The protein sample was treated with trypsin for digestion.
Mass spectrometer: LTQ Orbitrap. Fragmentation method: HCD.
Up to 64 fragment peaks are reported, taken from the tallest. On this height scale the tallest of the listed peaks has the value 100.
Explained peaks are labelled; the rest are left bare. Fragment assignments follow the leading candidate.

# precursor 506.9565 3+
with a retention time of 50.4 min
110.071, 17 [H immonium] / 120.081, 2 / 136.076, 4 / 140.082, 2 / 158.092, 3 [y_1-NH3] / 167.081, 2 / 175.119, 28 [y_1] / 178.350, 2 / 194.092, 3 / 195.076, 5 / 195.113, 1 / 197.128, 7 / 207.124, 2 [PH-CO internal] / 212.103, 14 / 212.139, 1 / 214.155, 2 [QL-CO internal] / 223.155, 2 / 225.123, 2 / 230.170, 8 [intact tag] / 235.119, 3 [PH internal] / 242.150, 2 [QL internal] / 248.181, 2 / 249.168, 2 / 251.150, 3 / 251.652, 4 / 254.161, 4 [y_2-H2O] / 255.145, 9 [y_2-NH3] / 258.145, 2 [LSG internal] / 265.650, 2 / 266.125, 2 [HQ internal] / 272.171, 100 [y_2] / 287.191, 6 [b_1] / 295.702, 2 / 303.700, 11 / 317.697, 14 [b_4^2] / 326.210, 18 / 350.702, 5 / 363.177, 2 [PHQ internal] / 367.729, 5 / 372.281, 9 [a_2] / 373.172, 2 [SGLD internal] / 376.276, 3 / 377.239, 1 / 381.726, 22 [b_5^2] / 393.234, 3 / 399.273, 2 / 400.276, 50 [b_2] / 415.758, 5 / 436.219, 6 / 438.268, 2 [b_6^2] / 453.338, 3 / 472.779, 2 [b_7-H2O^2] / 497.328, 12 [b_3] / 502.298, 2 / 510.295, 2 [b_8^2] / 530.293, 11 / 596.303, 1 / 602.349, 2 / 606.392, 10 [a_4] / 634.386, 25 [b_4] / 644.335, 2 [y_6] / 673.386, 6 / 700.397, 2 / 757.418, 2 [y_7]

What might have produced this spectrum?
[TMT6plex]-GLPHQLSGLDPR
Match probability: 99%

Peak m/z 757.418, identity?
m/z 757.418 is y_7: the last 7 residues (LSGLDPR), charge 1+.

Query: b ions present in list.
b1, b2, b3, b4, b5, b6 and b8.

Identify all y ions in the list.
y1, y2, y6 and y7.

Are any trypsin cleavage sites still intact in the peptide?
No missed cleavages.